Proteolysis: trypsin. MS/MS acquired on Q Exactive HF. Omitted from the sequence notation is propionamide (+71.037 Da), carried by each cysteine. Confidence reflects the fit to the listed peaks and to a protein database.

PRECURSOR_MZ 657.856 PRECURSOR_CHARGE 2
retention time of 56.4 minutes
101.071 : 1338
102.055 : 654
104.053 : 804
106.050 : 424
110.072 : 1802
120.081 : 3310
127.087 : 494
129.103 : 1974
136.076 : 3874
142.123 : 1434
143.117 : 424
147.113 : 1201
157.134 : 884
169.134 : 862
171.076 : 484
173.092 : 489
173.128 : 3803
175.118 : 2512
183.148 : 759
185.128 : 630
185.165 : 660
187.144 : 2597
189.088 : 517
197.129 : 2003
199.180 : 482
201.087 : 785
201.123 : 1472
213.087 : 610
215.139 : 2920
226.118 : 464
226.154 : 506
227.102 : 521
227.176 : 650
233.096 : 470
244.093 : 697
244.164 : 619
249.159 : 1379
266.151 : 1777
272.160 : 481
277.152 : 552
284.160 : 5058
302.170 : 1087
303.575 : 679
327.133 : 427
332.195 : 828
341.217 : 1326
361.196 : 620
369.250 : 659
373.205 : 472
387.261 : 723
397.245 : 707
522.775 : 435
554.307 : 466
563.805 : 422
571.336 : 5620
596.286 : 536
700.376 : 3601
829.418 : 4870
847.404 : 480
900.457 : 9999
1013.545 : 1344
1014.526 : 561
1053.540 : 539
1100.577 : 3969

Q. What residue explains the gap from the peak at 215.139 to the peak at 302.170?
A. Gap 87.031: serine (S), residue mass 87.032.

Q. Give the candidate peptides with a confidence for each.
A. LTSIAEEPLWR (prob. 0.99)

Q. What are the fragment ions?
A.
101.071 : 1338 unknown
102.055 : 654 immonium E
104.053 : 804 unknown
106.050 : 424 unknown
110.072 : 1802 unknown
120.081 : 3310 unknown
127.087 : 494 unknown
129.103 : 1974 unknown
136.076 : 3874 unknown
142.123 : 1434 unknown
143.117 : 424 unknown
147.113 : 1201 unknown
157.134 : 884 internal IA-28
169.134 : 862 unknown
171.076 : 484 internal TS-18
173.092 : 489 internal AE-28
173.128 : 3803 internal SI-28
175.118 : 2512 y(1)
183.148 : 759 unknown
185.128 : 630 internal IA
185.165 : 660 unknown
187.144 : 2597 a(2)
189.088 : 517 internal TS
197.129 : 2003 b(2)-18
199.180 : 482 unknown
201.087 : 785 internal AE
201.123 : 1472 internal SI
213.087 : 610 unknown
215.139 : 2920 b(2)
226.118 : 464 unknown
226.154 : 506 unknown
227.102 : 521 internal EP
227.176 : 650 unknown
233.096 : 470 unknown
244.093 : 697 unknown
244.164 : 619 unknown
249.159 : 1379 unknown
266.151 : 1777 unknown
272.160 : 481 internal SIA
277.152 : 552 unknown
284.160 : 5058 b(3)-18
302.170 : 1087 b(3)
303.575 : 679 unknown
327.133 : 427 unknown
332.195 : 828 unknown
341.217 : 1326 unknown
361.196 : 620 y(2)
369.250 : 659 unknown
373.205 : 472 internal TSIA
387.261 : 723 unknown
397.245 : 707 b(4)-18
522.775 : 435 unknown
554.307 : 466 y(4)-17
563.805 : 422 unknown
571.336 : 5620 y(4)
596.286 : 536 unknown
700.376 : 3601 y(5)
829.418 : 4870 y(6)
847.404 : 480 unknown
900.457 : 9999 y(7)
1013.545 : 1344 y(8)
1014.526 : 561 unknown
1053.540 : 539 unknown
1100.577 : 3969 y(9)

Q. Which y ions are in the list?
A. y1, y2, y4, y5, y6, y7, y8 and y9.